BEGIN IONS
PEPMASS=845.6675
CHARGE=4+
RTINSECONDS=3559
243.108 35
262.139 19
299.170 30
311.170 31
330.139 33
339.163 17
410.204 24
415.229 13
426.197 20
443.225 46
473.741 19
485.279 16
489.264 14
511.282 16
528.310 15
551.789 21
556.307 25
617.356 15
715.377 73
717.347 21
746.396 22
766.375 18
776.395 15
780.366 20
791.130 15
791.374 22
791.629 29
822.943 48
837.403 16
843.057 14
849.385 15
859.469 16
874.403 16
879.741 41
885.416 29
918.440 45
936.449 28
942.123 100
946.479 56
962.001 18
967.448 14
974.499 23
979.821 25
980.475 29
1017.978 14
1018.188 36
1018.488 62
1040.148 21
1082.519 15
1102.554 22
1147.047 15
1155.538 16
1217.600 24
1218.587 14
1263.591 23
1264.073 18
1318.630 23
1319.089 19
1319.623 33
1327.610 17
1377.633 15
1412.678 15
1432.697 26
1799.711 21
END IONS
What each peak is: 262.139 [y2], 489.264 [y4], 617.356 [y5], 746.396 [y6], 974.499 [y8], 1102.554 [y9], 551.789 [y9^2], 1318.630 [y11], 1432.697 [y12], 766.375 [y13^2], 967.448 [y17^2], 1017.978 [y18^2], 1155.538 [y20^2], 1263.591 [y22^2], 1327.610 [y23^2], 885.416 [y23^3], 918.440 [y24^3], 1412.678 [y25^2], 942.123 [y25^3], 979.821 [y26^3], 443.225 [b4], 556.307 [b5], 1217.600 [b11], 1147.047 [y20-NH3^2], 1319.089 [y23-NH3^2], 311.170 [b3-H2O], 426.197 [b4-NH3], 715.377 [b13-NH3^2], 415.229 [a4], 528.310 [a5], 243.108 [internal QN], 299.170 [internal NIA], 330.139 [internal SQN], 1319.623 [y11+i]
Top hit: LSQNIAVQTDFKTADSEVNTDQDIEKNLDK, 99%
Modified residues: none
Monoisotopic mass: 3378.6427 Da
Mass error: -0.5 ppm
Cleavages seen: 18 of 29
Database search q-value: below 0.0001
Organism: Homo sapiens
Order not shown by the fragments: L1-N4, T9-D10, A14-E17, T20-D21, D23-I24, N27-L28, D29-K30

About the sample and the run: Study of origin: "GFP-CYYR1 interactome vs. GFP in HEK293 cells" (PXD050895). Sample organism: Homo sapiens. The sample: strain: HEK293; material: cell lysate; extract: GFP-Trap affinity pull-down. The protein sample was treated with trypsin for digestion. Precursors were fragmented using HCD; instrument: Q Exactive HF-X.